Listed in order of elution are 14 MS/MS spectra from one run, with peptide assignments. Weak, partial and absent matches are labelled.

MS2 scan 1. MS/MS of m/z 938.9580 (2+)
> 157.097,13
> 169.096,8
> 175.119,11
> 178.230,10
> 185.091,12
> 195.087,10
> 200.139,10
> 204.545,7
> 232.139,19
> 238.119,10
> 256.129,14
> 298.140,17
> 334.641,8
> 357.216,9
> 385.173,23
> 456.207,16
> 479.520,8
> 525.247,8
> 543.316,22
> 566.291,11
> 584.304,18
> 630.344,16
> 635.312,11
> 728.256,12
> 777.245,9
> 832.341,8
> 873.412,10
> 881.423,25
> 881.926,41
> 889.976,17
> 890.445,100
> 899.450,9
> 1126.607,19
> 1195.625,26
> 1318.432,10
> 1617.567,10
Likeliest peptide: SPAEAKS[Phospho]PAEAKSPAEVK
Chance of being right: 0.90
Alternative assignments: nothing close
Formula: C77H130N21O31P
Residues the ladder does not order: S1-P2, P8-K12, P14-K18
Explained peaks: 543.316 y5 | 630.344 y6 | 1126.607 y11 | 185.091 b2 | 256.129 b3 | 385.173 b4 | 456.207 b5 | 584.304 b6 | 357.216 y3-H2O | 1195.625 y12-H3PO4 | 238.119 b3-H2O | 566.291 b6-H2O | 157.097 a2 | 889.976 prec-H3PO4 2+ | 298.140 PAE internal

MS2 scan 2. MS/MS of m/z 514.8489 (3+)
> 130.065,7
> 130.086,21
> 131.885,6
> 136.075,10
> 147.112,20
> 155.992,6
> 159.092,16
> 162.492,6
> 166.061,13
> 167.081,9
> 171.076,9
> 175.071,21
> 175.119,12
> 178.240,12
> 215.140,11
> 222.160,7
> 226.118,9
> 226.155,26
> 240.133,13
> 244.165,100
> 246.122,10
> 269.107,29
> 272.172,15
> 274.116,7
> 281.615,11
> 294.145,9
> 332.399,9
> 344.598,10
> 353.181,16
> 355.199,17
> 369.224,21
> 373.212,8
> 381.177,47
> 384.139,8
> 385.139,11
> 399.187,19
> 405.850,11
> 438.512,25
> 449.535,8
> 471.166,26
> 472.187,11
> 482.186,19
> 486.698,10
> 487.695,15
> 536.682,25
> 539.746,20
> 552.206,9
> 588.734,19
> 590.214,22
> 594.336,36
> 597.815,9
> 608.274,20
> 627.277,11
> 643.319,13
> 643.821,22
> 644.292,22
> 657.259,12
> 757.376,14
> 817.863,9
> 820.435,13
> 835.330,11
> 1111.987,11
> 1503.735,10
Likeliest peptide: MHDS[Phospho]HLS[Phospho]SDEPK
Chance of being right: 0.55
Alternative assignments: MHDS[Phospho]HLSS[Phospho]DEPK, probability 0.40
The fragments leave the site open.
Explained peaks (best match): 147.112 y1 | 244.165 y2 | 373.212 y3 | 471.166 y11 3+ | 269.107 b2 | 384.139 b3 | 344.598 b5 2+ | 130.086 y1-NH3 | 226.155 y2-H2O | 355.199 y3-H2O | 644.292 y6-H3PO4 | 757.376 y7-H3PO4 | 487.695 y8-H2O 2+ | 588.734 y10-H3PO4 2+ | 657.259 y11-H3PO4 2+ | 590.214 b5-H3PO4 | 536.682 b9-H3PO4 2+ | 482.186 prec-H3PO4 3+

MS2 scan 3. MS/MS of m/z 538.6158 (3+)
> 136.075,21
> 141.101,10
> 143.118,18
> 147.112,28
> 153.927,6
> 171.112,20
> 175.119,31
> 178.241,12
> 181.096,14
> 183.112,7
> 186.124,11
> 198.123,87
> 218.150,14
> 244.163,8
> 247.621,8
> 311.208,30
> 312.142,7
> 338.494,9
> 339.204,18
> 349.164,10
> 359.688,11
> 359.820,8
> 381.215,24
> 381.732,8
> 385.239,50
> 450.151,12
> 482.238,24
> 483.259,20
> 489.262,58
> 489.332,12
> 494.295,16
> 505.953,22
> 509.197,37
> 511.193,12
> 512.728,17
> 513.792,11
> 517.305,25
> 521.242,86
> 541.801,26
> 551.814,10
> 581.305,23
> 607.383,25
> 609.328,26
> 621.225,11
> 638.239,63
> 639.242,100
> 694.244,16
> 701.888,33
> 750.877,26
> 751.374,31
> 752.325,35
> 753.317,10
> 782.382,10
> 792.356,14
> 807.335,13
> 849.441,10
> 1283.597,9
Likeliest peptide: LGKDS[Phospho]PSNKLLYAK
Chance of being right: 0.99
Alternative assignments: nothing close
Formula: C69H117N18O24P
Residues the ladder does not order: K3-S5, P6-K9
Explained peaks: 147.112 y1 | 218.150 y2 | 381.215 y3 | 494.295 y4 | 607.383 y5 | 517.305 y9 2+ | 750.877 y13 2+ | 171.112 b2 | 551.814 y10-H3PO4 2+ | 609.328 y11-H3PO4 2+ | 701.888 y13-H3PO4 2+ | 141.101 b3-H2O 2+ | 483.259 b5-H3PO4 | 143.118 a2 | 505.953 prec-H3PO4 3+ | 136.075 Imm-Y | 751.374 y13 2+ M+1

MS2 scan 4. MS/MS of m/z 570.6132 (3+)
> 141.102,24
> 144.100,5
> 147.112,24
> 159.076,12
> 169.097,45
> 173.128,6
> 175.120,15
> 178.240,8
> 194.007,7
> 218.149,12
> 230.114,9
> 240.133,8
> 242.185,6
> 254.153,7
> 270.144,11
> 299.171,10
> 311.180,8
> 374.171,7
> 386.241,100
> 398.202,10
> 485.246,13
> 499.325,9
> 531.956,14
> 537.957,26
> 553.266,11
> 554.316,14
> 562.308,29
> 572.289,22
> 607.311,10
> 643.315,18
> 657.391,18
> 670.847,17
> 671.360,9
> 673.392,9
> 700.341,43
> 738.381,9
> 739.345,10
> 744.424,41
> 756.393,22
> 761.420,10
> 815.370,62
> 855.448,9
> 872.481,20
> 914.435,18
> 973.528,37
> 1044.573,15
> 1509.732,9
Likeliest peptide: ASIKS[Phospho]TKVDGASYFR
Chance of being right: 0.65
Alternative assignments: ASIKST[Phospho]KVDGASYFR, probability 0.30
The fragments leave the site open.
Explained peaks (best match): 175.120 y1 | 485.246 y3 | 572.289 y4 | 643.315 y5 | 700.341 y6 | 815.370 y7 | 914.435 y8 | 159.076 b2 | 670.847 y12-H3PO4 2+ | 254.153 b3-H2O | 537.957 prec-H3PO4 3+

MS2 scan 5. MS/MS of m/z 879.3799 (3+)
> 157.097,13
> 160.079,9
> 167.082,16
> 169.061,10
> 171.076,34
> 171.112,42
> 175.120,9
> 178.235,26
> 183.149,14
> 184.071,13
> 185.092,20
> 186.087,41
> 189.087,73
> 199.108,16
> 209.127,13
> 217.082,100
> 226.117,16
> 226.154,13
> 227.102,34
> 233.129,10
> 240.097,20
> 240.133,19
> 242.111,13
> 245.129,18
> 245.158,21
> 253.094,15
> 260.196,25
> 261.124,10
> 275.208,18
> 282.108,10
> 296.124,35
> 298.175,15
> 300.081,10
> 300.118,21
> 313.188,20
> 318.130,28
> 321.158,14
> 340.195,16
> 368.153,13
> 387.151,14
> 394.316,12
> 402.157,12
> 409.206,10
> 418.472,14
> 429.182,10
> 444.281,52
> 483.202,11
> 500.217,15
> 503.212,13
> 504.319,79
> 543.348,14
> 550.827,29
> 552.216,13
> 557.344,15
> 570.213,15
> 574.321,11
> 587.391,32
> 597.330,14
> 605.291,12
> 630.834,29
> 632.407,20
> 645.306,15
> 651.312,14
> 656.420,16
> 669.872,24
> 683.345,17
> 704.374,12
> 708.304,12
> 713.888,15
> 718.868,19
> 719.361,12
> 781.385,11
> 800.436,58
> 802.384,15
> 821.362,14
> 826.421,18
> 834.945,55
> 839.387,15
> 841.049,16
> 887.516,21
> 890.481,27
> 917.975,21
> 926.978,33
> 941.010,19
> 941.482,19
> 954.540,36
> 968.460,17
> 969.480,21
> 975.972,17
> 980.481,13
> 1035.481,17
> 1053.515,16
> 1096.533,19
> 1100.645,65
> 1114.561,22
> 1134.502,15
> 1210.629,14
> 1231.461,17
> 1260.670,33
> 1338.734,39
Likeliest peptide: SETS[Phospho]SNPSS[Phospho]PEIC[Carbamidomethyl]PNKEKPFIK
Chance of being right: 0.45
Alternative assignments: SETSS[Phospho]NPSS[Phospho]PEIC[Carbamidomethyl]PNKEKPFIK, probability 0.30; SET[Phospho]SSNPSS[Phospho]PEIC[Carbamidomethyl]PNKEKPFIK, probability 0.05; anything else, probability 0.20
The fragments leave the site open.
Explained peaks (best match): 260.196 y2 | 504.319 y4 | 632.407 y5 | 1100.645 y9 | 550.827 y9 2+ | 1260.670 y10 | 630.834 y10 2+ | 800.436 y13 2+ | 975.972 y16 2+ | 217.082 b2 | 318.130 b3 | 834.945 y14-H3PO4 2+ | 926.978 y16-H3PO4 2+ | 300.118 b3-H2O | 387.151 b4-H3PO4 | 189.087 a2 | 340.195 PNK internal | 500.217 PEIC[Carbamidomethyl] internal

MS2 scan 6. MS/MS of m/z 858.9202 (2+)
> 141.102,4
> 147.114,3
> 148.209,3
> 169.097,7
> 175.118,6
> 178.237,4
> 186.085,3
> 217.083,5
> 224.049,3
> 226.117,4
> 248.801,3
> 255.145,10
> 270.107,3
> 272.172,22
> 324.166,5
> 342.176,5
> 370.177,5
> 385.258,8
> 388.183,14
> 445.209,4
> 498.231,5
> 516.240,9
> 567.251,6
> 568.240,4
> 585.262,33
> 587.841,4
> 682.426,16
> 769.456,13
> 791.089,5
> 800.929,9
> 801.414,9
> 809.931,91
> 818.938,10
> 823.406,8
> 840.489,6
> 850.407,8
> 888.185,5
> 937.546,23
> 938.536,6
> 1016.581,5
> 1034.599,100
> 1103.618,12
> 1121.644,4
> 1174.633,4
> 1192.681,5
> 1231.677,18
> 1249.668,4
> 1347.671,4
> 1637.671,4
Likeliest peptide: KGSDGAS[Phospho]PPASPSIIPR
Chance of being right: 0.99
Alternative assignments: nothing close
Formula: C70H118N21O27P
Residues the ladder does not order: K1-D4, P12-I14
Explained peaks: 175.118 y1 | 272.172 y2 | 385.258 y3 | 682.426 y6 | 769.456 y7 | 840.489 y8 | 937.546 y9 | 1034.599 y10 | 388.183 b4 | 445.209 b5 | 516.240 b6 | 1016.581 y10-H2O | 1103.618 y11-H3PO4 | 1231.677 y13-H3PO4 | 169.097 b2-NH3 | 255.145 b3-H2O | 498.231 b6-H2O | 585.262 b7-H3PO4 | 809.931 prec-H3PO4 2+ | 850.407 prec-NH3 2+

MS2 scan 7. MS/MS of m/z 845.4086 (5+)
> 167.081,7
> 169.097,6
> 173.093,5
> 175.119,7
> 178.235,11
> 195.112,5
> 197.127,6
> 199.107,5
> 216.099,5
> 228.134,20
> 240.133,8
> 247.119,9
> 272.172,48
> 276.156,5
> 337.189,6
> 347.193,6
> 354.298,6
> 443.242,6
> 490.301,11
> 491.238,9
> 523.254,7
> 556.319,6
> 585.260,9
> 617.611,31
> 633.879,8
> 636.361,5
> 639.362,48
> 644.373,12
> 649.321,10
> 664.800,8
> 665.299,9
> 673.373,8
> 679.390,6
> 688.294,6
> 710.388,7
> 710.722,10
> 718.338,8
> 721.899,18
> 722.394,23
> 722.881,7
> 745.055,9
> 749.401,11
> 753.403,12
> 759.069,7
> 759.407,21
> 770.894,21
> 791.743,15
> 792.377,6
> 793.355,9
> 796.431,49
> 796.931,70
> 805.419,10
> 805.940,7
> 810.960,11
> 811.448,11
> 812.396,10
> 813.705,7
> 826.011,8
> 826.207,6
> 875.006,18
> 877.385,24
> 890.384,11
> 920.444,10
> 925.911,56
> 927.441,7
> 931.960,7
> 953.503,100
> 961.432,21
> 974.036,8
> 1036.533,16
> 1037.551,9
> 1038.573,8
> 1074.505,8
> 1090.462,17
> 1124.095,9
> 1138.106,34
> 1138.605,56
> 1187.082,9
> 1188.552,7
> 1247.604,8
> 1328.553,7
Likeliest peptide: LGVSIREELLRPQEKS[Phospho]EQAEPPAAADTHEAGDQNEAEK
Chance of being right: 0.85
Alternative assignments: LGVS[Phospho]IREELLRPQEKSEQAEPPAAADTHEAGDQNEAEK, probability 0.05
The fragments leave the site open.
Formula: C173H281N52O69P
Residues the ladder does not order: L1-R11, P12-E14, S16-E20, P22-D26, T27-H28, G31-D32, Q33-E35, E37-K38
Explained peaks (best match): 276.156 y2 | 347.193 y3 | 718.338 y6 | 890.384 y8 | 961.432 y9 | 1090.462 y10 | 664.800 y12 2+ | 877.385 y17 2+ | 585.260 y17 3+ | 925.911 y18 2+ | 617.611 y18 3+ | 633.879 b11 2+ | 810.960 b14 2+ | 875.006 b15 2+ | 1187.082 b20 2+ | 791.743 b20 3+ | 974.036 b17-H3PO4 2+ | 1138.106 b20-H3PO4 2+ | 240.133 PAA internal | 337.189 PPAA internal | 523.254 PPAAAD internal | 665.299 y12 2+ M+1 | 1138.605 b20-H3PO4 2+ M+1

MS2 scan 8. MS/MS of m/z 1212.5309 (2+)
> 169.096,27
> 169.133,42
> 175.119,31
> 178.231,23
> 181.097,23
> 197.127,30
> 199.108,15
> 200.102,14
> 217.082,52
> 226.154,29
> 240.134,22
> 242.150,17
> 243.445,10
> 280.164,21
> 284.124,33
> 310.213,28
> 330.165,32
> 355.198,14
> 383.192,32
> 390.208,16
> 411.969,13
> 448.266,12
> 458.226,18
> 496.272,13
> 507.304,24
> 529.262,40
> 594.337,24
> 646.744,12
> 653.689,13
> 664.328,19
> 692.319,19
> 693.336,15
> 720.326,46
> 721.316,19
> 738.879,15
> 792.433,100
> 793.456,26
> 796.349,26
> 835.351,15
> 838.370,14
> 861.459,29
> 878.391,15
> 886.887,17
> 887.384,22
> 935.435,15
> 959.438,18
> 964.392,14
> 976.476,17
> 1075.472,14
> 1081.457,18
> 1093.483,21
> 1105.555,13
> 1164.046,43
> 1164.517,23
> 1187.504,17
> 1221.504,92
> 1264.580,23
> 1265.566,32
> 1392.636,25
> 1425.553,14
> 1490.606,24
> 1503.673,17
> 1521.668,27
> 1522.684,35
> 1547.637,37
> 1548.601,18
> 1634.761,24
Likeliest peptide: SELQAYIEQC[Carbamidomethyl]QDS[Phospho]PTSGKFR
Chance of being right: 0.99
Alternative assignments: nothing close
Formula: C99H155N28O39PS
Residues the ladder does not order: S1-E2, I7-E8, Q9-D12, P14-T15, G17-F19
Explained peaks: 175.119 y1 | 507.304 y4 | 594.337 y5 | 792.433 y7 | 959.438 y8 | 1490.606 y12 | 217.082 b2 | 330.165 b3 | 458.226 b4 | 529.262 b5 | 692.319 b6 | 861.459 y8-H3PO4 | 976.476 y9-H3PO4 | 1264.580 y11-H3PO4 | 1392.636 y12-H3PO4 | 1521.668 y13-H3PO4 | 1634.761 y14-H3PO4 | 664.328 a6 | 1522.684 y13-H3PO4 M+1

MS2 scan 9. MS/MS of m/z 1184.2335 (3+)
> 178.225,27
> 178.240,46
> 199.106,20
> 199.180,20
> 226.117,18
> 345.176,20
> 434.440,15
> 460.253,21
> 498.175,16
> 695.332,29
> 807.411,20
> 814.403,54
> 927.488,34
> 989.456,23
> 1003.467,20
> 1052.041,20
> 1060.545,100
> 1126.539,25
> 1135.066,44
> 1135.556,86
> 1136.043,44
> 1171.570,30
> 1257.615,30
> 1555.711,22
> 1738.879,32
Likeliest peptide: EKSPPDQSAVPNT[Phospho]PPSTPVKLEEDLPQEPTSR
Chance of being right: 0.35
Alternative assignments: EKSPPDQS[Phospho]AVPNTPPSTPVKLEEDLPQEPTSR, probability 0.20; EKS[Phospho]PPDQSAVPNTPPSTPVKLEEDLPQEPTSR, probability 0.05; anything else, probability 0.40
The fragments leave the site open.
Explained peaks (best match): 460.253 y4 | 814.403 y7 | 927.488 y8 | 1060.545 y19 2+ | 345.176 b3 | 1052.041 y19-NH3 2+

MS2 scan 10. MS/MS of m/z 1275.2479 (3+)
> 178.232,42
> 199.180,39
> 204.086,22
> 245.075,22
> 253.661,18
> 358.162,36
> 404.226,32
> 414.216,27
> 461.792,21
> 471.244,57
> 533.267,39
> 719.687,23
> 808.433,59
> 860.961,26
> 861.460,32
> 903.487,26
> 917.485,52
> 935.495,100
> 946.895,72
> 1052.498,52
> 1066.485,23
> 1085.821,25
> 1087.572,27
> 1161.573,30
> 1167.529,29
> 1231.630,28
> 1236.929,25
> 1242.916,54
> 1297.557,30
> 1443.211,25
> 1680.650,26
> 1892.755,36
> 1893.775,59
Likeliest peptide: ILDEIEEHSIKIYHLPDAES[Phospho]DEDEDFKEQTR
Chance of being right: 0.90
Alternative assignments: nothing close
Formula: C162H248N41O64P
Residues the ladder does not order: I1-E4, I5-S9, I10-H14, P16-E22, E24-D25, F26-K27, Q29-R31
Explained peaks: 404.226 y3 | 533.267 y4 | 808.433 y6 | 1052.498 y8 | 1167.529 y9 | 471.244 b4 | 1066.485 b9 | 860.961 b14 2+ | 917.485 b15 2+ | 1892.755 y16-H3PO4 | 946.895 y16-H3PO4 2+ | 1161.573 b10-H2O | 199.180 a2 | 245.075 DE internal | 358.162 LDE internal | 414.216 IYH internal | 861.460 b14 2+ M+1

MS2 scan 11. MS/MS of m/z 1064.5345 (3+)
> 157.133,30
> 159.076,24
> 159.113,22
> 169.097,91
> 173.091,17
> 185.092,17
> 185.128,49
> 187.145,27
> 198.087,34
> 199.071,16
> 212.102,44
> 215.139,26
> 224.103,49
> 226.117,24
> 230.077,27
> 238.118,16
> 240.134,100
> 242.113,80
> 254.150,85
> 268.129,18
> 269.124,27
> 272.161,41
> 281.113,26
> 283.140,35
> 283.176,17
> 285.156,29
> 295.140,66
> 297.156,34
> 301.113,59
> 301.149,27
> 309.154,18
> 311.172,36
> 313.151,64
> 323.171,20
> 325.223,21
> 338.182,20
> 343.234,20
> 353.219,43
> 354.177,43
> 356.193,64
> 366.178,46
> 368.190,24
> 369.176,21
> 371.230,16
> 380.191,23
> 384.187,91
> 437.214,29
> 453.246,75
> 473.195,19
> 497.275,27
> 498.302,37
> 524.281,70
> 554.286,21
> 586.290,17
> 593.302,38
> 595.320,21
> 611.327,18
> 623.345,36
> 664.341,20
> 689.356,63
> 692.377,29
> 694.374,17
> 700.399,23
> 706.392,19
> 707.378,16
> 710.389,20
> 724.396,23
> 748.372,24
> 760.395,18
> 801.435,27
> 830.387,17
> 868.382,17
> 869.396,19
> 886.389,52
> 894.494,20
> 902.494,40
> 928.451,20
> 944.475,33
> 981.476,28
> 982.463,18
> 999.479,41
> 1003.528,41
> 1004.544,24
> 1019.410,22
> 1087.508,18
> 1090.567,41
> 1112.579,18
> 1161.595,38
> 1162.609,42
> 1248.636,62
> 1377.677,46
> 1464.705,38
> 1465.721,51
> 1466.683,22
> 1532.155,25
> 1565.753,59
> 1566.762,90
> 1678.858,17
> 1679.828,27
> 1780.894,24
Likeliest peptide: IDGGAGGDSGVLLTAQTITSESASTTTTTHITK
Chance of being right: 0.90
Alternative assignments: nothing close
Formula: C132H223N37O54
Residues the ladder does not order: I1-V11, T14-T17, H30-K33
Explained peaks: 498.302 y4 | 700.399 y6 | 801.435 y7 | 902.494 y8 | 1003.528 y9 | 1090.567 y10 | 1161.595 y11 | 1248.636 y12 | 1377.677 y13 | 689.356 y13 2+ | 1464.705 y14 | 1565.753 y15 | 1678.858 y16 | 886.389 b11 | 999.479 b12 | 1112.579 b13 | 343.234 y3-H2O | 268.129 b3-H2O | 868.382 b11-H2O | 981.476 b12-H2O | 230.077 DGG internal | 283.140 TAQ-H2O internal | 301.113 DGGA internal | 301.149 TAQ internal | 453.246 TTHI internal | 1465.721 y14 M+1 | 1566.762 y15 M+1

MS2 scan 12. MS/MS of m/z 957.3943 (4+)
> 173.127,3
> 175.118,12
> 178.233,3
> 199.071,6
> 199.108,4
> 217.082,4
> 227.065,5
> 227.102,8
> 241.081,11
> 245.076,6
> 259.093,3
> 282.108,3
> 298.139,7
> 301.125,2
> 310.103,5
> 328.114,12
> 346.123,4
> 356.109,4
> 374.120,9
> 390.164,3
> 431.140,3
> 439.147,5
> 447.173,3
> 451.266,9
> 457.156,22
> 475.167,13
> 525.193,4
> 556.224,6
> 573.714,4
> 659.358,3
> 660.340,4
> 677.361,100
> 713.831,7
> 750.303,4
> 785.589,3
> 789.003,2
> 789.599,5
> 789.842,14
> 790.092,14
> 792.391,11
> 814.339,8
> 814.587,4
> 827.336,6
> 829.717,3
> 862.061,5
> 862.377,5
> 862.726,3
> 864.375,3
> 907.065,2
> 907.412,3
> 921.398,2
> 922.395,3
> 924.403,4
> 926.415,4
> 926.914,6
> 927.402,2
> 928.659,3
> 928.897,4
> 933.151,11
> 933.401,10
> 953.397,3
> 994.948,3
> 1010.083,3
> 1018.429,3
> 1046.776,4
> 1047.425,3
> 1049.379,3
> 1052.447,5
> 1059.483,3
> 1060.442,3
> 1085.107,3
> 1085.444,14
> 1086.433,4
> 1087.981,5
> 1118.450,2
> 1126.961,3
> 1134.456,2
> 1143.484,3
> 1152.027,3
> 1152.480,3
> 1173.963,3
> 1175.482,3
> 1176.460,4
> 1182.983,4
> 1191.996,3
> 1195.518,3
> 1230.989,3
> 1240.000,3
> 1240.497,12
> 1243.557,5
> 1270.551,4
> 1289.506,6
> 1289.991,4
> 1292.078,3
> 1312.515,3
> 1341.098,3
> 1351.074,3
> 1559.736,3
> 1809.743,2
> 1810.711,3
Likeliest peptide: SEDT[Phospho]VPEAAS[Phospho]PPPSQGQHYFDRFSEDDPEYLR
Chance of being right: 0.75
Alternative assignments: S[Phospho]EDTVPEAAS[Phospho]PPPSQGQHYFDRFSEDDPEYLR, probability 0.15; anything else, probability 0.10
The fragments leave the site open.
Explained peaks (best match): 175.118 y1 | 451.266 y3 | 677.361 y5 | 792.391 y6 | 907.412 y7 | 1270.551 y10 | 713.831 y11 2+ | 926.415 y14 2+ | 994.948 y15 2+ | 1243.557 y20 2+ | 1292.078 y21 2+ | 217.082 b2 | 659.358 y5-H2O | 660.340 y5-NH3 | 1018.429 y8-H2O | 199.071 b2-H2O | 1049.379 b10-H3PO4 | 1134.456 b20-H2O 2+ | 298.139 PEA internal | 328.114 DDP internal | 390.164 PEY internal | 457.156 EDDP internal | 926.914 y14 2+ M+1

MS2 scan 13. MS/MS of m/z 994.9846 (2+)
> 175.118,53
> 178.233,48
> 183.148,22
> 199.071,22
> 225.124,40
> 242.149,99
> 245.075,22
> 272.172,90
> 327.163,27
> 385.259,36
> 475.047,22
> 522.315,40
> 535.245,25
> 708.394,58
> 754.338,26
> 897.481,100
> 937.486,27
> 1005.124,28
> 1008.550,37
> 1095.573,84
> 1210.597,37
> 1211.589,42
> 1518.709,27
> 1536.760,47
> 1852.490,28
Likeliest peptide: LQLGS[Phospho]SLDSSNVWHLPR
Chance of being right: 0.55
Alternative assignments: LQLGSS[Phospho]LDSSNVWHLPR, probability 0.40
The fragments leave the site open.
Explained peaks (best match): 175.118 y1 | 272.172 y2 | 385.259 y3 | 522.315 y4 | 708.394 y5 | 1008.550 y8 | 1095.573 y9 | 1210.597 y10 | 242.149 b2 | 1536.760 y14-H3PO4 | 225.124 b2-NH3

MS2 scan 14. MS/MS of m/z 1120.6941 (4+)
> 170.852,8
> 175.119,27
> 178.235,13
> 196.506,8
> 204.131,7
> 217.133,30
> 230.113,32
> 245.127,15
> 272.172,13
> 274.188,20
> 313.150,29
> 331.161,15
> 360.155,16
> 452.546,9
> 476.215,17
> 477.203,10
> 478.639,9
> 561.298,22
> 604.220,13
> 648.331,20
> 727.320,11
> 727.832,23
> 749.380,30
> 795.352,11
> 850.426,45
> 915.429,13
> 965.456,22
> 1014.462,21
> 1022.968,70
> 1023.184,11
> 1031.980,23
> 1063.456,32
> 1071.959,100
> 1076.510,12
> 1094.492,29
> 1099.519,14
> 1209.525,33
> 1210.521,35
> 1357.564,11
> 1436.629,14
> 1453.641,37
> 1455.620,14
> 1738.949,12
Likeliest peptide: TQTYPTDWS[Phospho]DDESNNPFSSTDANGDSNPFDEDTTSGTEVR
Chance of being right: 0.25
Alternative assignments: TQTYPTDWSDDES[Phospho]NNPFSSTDANGDSNPFDEDTTSGTEVR, probability 0.15; TQTYPTDWSDDESNNPFS[Phospho]STDANGDSNPFDEDTTSGTEVR, probability 0.15; TQTYPTDWSDDESNNPFSS[Phospho]TDANGDSNPFDEDTTSGTEVR, probability 0.15; anything else, probability 0.30
The fragments leave the site open.
Explained peaks (best match): 175.119 y1 | 274.188 y2 | 561.298 y5 | 648.331 y6 | 749.380 y7 | 850.426 y8 | 965.456 y9 | 1094.492 y10 | 1209.525 y11 | 1453.641 y13 | 727.320 y13 2+ | 230.113 b2 | 331.161 b3 | 1436.629 y13-NH3 | 313.150 b3-H2O | 476.215 b4-H2O | 477.203 b4-NH3 | 217.133 PF-CO internal | 245.127 PF internal | 360.155 PFD internal | 604.220 PFDED internal | 1210.521 y11 M+1

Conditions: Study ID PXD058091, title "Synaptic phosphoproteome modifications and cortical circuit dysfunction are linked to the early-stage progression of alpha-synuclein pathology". Sampled organism(s): Mus musculus. Sample conditions: strain: C57; material: sensorimotor cortex homogenate; treatment: alpha-synuclein preformed fibrils; time: 3 months post-injection; extract: phosphopeptide enrichment (PolyMAC). Enzymatic digestion was performed using trypsin. Instrument: Orbitrap Fusion Lumos; fragmentation: HCD.